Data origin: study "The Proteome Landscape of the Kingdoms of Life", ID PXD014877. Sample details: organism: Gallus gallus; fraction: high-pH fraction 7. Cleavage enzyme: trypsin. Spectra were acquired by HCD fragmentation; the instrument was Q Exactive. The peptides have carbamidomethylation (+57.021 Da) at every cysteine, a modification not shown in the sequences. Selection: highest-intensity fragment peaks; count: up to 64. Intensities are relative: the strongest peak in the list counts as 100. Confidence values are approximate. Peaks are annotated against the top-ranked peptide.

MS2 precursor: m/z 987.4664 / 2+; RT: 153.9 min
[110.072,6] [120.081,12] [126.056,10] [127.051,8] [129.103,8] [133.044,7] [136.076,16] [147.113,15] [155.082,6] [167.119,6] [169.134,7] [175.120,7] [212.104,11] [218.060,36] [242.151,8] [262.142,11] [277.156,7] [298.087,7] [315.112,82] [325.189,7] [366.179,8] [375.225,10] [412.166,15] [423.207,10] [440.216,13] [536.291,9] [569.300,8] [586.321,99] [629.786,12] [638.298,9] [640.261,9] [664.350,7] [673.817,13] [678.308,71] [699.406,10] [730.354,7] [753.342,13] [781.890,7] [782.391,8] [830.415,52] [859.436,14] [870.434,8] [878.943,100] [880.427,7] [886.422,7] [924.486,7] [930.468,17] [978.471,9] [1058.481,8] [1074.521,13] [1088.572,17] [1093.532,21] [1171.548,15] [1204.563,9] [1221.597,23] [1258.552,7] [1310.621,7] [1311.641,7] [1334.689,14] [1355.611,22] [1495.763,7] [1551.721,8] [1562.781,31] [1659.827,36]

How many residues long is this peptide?
Residues: 17.

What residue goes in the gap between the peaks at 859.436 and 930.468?
Observed 71.032, residue mass 71.037, matched to alanine (A).

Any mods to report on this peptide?
No reportable modification.

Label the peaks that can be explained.
mz,ion
129.103,y(1)-H2O
133.044,a(1)
136.076,imm(Y)
147.113,y(1)
155.082,int(GP)
212.104,int(PN)
218.060,b(2)
242.151,int(IQ)
262.142,y(2)
315.112,b(3)
325.189,int(IPN)
375.225,y(3)
412.166,b(4)
423.207,int(PPPM)
440.216,int(PNLD)
536.291,int(PPPMI)
569.300,y(5)-NH3
586.321,y(5)
640.261,b(6)
664.350,int(PPPMIQ)
699.406,y(6)
753.342,b(7)
781.890,y(13)^2
782.391,y(13)^2 isotope
830.415,y(14)^2
859.436,y(7)
870.434,y(15)-NH3^2
878.943,y(15)^2
930.468,y(8)
978.471,p-H2O^2
1093.532,y(9)
1204.563,y(10)-NH3
1221.597,y(10)
1334.689,y(11)
1562.781,y(13)
1659.827,y(14)

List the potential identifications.
  CGPPPMIQYACIPNLDK	0.99

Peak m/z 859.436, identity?
The peak at m/z 859.436 comes from y(7), that is, the last 7 residues (CIPNLDK), charge 1+.